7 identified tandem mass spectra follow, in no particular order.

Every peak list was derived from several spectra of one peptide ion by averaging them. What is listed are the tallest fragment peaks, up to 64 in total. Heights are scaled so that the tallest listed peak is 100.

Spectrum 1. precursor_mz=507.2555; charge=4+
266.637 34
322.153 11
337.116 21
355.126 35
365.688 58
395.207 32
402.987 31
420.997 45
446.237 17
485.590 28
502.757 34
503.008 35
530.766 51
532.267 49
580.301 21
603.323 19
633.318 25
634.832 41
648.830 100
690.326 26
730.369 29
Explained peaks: [(395.207, "y3 +YGR"), (532.267, "y4 +H"), (266.637, "y4^2"), (633.318, "y5 +T"), (730.369, "y6 +P"), (365.688, "y6^2"), (446.237, "y11^3"), (690.326, "b6"), (530.766, "b9^2 +VRD"), (580.301, "b10^2 +V"), (648.830, "b11^2 +H"), (502.757, "parent-18^4"), (503.008, "parent-17^4")]
Candidate sequences: {"ERAGFEVRDVHPTHYGR": 0.90}
Share of listed intensity explained: 69%

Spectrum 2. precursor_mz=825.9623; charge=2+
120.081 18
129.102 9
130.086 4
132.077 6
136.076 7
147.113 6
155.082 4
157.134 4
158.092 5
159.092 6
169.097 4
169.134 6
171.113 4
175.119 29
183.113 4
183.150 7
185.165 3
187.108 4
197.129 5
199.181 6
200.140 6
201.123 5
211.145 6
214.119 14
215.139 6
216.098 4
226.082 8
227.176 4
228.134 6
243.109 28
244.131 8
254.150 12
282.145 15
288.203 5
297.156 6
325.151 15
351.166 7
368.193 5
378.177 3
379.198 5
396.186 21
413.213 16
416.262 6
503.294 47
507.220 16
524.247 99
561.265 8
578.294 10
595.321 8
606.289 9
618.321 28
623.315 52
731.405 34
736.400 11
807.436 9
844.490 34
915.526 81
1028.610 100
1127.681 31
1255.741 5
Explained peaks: [(175.119, "y1 +R"), (288.203, "y2 +L"), (416.262, "y4 +GA"), (503.294, "y5 +S"), (618.321, "y6 +D"), (731.405, "y7 +L"), (844.490, "y8 +L"), (915.526, "y9 +A"), (1028.610, "y10 +I"), (1127.681, "y11 +V"), (1255.741, "y12 +Q"), (282.145, "b3 +E(pyro)AV"), (396.186, "b4 +N"), (524.247, "b5 +Q"), (623.315, "b6 +V"), (736.400, "b7 +I"), (807.436, "b8 +A"), (158.092, "y1-17"), (378.177, "b4-18"), (507.220, "b5-17"), (606.289, "b6-17"), (155.082, "a2"), (254.150, "a3"), (368.193, "a4"), (595.321, "a6"), (171.113, "internal-AV"), (199.181, "internal-LL-28"), (200.140, "internal-QV-28"), (214.119, "internal-VN"), (216.098, "internal-SGA"), (227.176, "internal-LL"), (228.134, "internal-QV"), (243.109, "internal-NQ"), (413.213, "internal-AVNQ")]
Candidate sequences: {"E(pyro)AVNQVIALLDSGALR": 0.99}
Share of listed intensity explained: 81%

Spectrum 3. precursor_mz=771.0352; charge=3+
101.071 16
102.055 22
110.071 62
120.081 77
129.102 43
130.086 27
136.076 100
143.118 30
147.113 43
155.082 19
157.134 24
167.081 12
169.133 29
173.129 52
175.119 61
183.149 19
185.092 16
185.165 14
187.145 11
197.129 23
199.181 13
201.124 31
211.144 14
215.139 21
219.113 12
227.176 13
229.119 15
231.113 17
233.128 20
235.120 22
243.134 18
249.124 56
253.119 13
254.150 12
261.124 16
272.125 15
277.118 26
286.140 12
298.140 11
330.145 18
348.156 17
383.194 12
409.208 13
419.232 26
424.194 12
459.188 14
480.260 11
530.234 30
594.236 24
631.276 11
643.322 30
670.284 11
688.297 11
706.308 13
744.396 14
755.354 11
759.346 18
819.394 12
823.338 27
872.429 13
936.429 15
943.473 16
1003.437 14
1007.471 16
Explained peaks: [(253.119, "y2 +YA"), (594.236, "y5 +HGM(ox)"), (823.338, "y8 +GTA"), (936.429, "y9 +I"), (1007.471, "y10 +A"), (277.118, "b2 +EF"), (348.156, "b3 +A"), (706.308, "b7"), (819.394, "b8 +I"), (759.346, "y8-64"), (872.429, "y9-64"), (943.473, "y10-64"), (330.145, "b3-18"), (459.188, "b4-18"), (530.234, "b5-18"), (631.276, "b6-18"), (688.297, "b7-18"), (1003.437, "b10-18"), (102.055, "a1"), (249.124, "a2"), (272.125, "internal-AEA"), (286.140, "internal-GID"), (110.071, "imm. H"), (120.081, "imm. F"), (136.076, "imm. Y")]
Candidate sequences: {"EFAEATGIDSLAVAIGTAHGM(ox)YA": 0.90}
Share of listed intensity explained: 45%

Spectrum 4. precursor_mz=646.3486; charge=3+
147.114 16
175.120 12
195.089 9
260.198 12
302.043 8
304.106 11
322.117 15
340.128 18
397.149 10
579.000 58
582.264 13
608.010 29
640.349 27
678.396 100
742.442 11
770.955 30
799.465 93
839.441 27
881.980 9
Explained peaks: [(175.120, "y1 +R"), (678.396, "y14^2"), (742.442, "y15^2 +K"), (770.955, "y16^2 +G"), (799.465, "y17^2 +G"), (579.000, "y18^3 +H"), (608.010, "y19^3 +S"), (340.128, "b3 +DSH"), (397.149, "b4 +G"), (582.264, "b6 +GK"), (322.117, "b3-18"), (640.349, "parent-18^3"), (195.089, "internal-HG")]
Candidate sequences: {"DSHGGKPATGTGIGLAVSRR": 0.90}
Share of listed intensity explained: 83%

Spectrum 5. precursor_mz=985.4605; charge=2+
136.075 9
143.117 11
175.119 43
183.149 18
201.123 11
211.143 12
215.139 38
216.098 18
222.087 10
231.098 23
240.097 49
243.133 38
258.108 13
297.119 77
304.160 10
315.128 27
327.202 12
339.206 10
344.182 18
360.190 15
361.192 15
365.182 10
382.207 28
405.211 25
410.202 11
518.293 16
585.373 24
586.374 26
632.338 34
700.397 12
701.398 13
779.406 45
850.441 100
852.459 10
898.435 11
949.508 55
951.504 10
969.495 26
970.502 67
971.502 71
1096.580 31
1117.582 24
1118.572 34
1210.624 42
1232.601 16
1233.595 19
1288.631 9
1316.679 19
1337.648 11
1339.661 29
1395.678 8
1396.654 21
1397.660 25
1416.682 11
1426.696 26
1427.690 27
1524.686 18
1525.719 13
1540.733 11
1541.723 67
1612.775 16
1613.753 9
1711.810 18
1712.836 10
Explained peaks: [(175.119, "y1 +R"), (304.160, "y2 +E"), (405.211, "y3 +T"), (518.293, "y4 +L"), (632.338, "y5 +N"), (779.406, "y6 +F"), (850.441, "y7 +A"), (949.508, "y8 +V"), (1096.580, "y9 +F"), (1427.690, "y12 +SEN(deam)"), (1712.836, "y15 +GLN(deam)"), (258.108, "b2 +EQ"), (315.128, "b3 +G"), (1524.686, "y13-18"), (240.097, "b2-18"), (297.119, "b3-18"), (410.202, "b4-18"), (344.182, "internal-LTE")]
Candidate sequences: {"EQGLN(deam)SEN(deam)FVAFNLTER": 0.99}
Share of listed intensity explained: 38%

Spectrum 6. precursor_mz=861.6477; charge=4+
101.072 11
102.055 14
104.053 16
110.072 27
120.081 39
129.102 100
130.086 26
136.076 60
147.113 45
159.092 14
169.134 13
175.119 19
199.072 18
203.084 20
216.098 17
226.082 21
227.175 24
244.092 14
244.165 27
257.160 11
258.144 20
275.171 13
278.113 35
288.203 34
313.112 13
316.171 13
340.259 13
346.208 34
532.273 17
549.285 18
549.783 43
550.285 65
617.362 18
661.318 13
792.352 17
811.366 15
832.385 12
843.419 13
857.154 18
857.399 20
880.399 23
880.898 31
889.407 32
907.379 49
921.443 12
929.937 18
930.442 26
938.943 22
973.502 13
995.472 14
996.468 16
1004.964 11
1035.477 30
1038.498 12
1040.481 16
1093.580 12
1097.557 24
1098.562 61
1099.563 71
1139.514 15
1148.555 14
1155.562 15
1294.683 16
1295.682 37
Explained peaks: [(147.113, "y1 +K"), (275.171, "y2 +Q"), (346.208, "y3 +A"), (532.273, "y5 +AD"), (661.318, "y6 +E"), (792.352, "y7 +M"), (907.379, "y8 +D"), (1035.477, "y9 +K"), (1148.555, "y10 +L"), (1038.498, "y28^3"), (244.092, "b2 +EN"), (832.385, "b15^2"), (1004.964, "b18^2 +N(deam)VM"), (1040.481, "b19^2 +A"), (129.102, "y1-18"), (130.086, "y1-17"), (257.160, "y2-18"), (258.144, "y2-17"), (226.082, "b2-18"), (313.112, "b3-18"), (880.898, "b16-18^2"), (930.442, "b17-18^2"), (1139.514, "b21-18^2"), (102.055, "a1"), (216.098, "a2"), (857.154, "parent-18^4"), (857.399, "parent-17^4"), (101.072, "imm. Q"), (104.053, "imm. M"), (110.072, "imm. H")]
Candidate sequences: {"ENSQEAHEAIRPSDVN(deam)VMAESLKDMEADAQK": 0.90}
Share of listed intensity explained: 44%

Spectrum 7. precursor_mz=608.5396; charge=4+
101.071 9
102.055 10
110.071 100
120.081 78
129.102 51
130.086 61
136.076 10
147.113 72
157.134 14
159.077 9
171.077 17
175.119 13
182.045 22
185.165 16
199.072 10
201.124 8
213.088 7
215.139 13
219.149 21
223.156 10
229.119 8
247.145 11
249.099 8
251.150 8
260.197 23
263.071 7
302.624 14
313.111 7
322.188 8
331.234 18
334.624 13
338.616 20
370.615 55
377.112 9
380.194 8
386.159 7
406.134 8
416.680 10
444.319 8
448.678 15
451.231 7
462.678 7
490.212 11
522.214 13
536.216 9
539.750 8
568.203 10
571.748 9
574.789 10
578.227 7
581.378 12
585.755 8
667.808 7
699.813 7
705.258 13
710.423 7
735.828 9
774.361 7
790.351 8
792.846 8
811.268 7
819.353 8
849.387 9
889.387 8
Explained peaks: [(147.113, "y1 +K"), (260.197, "y2 +I"), (331.234, "y3 +A"), (444.319, "y4 +I"), (581.378, "y5 +H"), (710.423, "y6 +E"), (574.789, "y10^2"), (263.071, "b2 +DM(ox)"), (377.112, "b4 +GG"), (811.268, "b8"), (129.102, "y1-18"), (130.086, "y1-17"), (199.072, "b2-64"), (313.111, "b4-64"), (201.124, "internal-ID-28"), (219.149, "internal-FV-28"), (223.156, "internal-HI-28"), (229.119, "internal-ID"), (247.145, "internal-FV"), (251.150, "internal-HI"), (322.188, "internal-HIA"), (380.194, "internal-EHI"), (451.231, "internal-EHIA"), (102.055, "imm. E"), (110.071, "imm. H"), (120.081, "imm. F")]
Candidate sequences: {"DM(ox)GGLPDALFVIDADHEHIAIK with a potassium ion in place of a proton (+37.956 Da); the site is not settled": 0.99}

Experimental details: Organism(s): Escherichia coli. Tandem mass spectra were obtained by HCD.